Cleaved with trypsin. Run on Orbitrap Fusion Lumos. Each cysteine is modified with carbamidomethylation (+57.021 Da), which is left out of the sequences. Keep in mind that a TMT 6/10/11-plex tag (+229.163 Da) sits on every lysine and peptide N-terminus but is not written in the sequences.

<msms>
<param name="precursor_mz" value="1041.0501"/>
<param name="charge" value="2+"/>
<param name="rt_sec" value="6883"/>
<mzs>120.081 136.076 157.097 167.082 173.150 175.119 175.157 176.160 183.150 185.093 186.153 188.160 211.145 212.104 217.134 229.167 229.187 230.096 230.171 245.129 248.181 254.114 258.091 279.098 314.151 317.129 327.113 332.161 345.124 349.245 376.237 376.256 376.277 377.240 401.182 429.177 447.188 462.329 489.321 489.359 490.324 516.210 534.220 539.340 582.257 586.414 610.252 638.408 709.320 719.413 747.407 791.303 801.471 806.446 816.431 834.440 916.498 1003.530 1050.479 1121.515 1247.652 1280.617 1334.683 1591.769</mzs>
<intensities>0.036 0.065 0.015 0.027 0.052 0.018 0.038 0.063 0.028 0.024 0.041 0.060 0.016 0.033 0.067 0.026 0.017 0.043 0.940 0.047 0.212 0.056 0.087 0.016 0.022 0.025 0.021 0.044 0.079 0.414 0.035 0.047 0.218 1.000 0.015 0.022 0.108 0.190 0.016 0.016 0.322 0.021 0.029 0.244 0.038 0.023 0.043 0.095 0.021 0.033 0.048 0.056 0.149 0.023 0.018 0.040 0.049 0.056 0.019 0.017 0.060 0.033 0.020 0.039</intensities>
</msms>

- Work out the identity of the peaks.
  120.08 is imm. F | 136.08 is imm. Y | 157.10 is int SP-CO | 167.08 is int SP-H2O | 183.15 is int IP-CO | 185.09 is int SP | 211.15 is int IP | 217.13 is int PF-CO | 230.10 is int PC-CO | 230.17 is whole tag | 245.13 is int PF | 258.09 is int PC | 279.10 is int DY | 314.15 is int SPF-H2O | 327.11 is int PCS-H2O | 332.16 is int SPF | 345.12 is int PCS | 349.25 is a(1) | 376.28 is y(1) | 377.24 is b(1) | 447.19 is int PFSD | 462.33 is a(2) | 490.32 is b(2) | 539.34 is y(2) | 610.25 is int PFSDY | 638.41 is y(3) | 709.32 is int PFSDYV | 719.41 is a(4) | 747.41 is b(4) | 801.47 is y(4) | 806.45 is a(5) | 816.43 is b(5)-H2O | 834.44 is b(5) | 916.50 is y(5) | 1003.53 is y(6) | 1247.65 is y(8) | 1280.62 is b(9) | 1334.68 is y(9) | 1591.77 is y(11)

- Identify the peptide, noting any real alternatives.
  FIPCSPFSDYVYK - confident

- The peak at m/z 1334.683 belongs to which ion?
  It is y(9) at m/z 1334.683: the last 9 residues (SPFSDYVYK), charge 1+.